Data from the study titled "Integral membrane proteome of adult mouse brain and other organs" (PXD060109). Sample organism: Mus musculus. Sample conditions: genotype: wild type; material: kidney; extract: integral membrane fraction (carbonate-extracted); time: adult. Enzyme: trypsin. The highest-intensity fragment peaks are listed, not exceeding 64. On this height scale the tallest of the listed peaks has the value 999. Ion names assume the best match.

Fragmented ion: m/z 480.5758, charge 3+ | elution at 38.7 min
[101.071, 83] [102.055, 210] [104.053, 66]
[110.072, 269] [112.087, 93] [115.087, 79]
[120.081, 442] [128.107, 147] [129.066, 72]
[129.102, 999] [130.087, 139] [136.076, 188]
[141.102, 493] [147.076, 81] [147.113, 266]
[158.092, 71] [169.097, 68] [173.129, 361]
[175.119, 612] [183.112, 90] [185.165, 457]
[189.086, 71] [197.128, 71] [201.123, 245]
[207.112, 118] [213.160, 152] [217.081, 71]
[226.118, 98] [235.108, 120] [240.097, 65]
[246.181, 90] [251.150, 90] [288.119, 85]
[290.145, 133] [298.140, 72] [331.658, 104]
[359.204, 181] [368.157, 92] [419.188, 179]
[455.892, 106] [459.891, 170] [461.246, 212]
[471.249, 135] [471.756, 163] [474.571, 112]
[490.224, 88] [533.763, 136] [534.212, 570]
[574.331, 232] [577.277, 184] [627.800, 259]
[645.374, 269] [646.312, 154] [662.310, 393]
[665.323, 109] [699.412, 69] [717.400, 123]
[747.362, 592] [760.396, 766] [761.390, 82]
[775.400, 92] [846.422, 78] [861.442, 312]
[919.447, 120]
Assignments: 175.119 is y1 +R | 290.145 is y2 +D | 419.188 is y3 +E | 534.212 is y4 +D | 662.310 is y5 +K | 331.658 is y5^2+ | 775.400 is y6 +L | 919.447 is y8 +GS | 533.763 is y9^2+ +F | 577.277 is y10^2+ +S | 627.800 is y11^2+ +T | 665.323 is b6 | 158.092 is y1-NH3 | 760.396 is b7-H2O | 474.571 is p-H2O^3+ | 102.055 is E immonium | 112.087 is R-NH3 immonium | 120.081 is F immonium
Proposed sequence: K(+57.02)TSFGSLKDEDR
ID confidence: 70%
Other candidates: (+57.02)-KTSFGSLKDEDR (20%)
The doubt is over which residue is modified.
Organism: Mus musculus
Neutral mass: 1438.706 Da